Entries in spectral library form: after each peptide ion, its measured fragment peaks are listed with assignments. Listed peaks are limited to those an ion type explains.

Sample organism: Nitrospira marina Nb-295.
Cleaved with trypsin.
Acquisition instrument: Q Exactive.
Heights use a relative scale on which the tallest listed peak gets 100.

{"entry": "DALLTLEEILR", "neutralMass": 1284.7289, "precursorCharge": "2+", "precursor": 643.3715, "ms2": [[873.503, 100.00, "y7"], [187.070, 61.08, "b2"], [300.153, 54.98, "b3"], [986.587, 47.46, "y8"], [659.373, 37.99, "y5"], [772.450, 35.45, "y6"], [159.075, 18.03, "a2"], [175.118, 14.05, "y1"], [199.179, 13.84, "LL-CO internal"], [530.326, 12.92, "y4"], [227.175, 8.30, "LL internal"]]}
Match confidence: 99%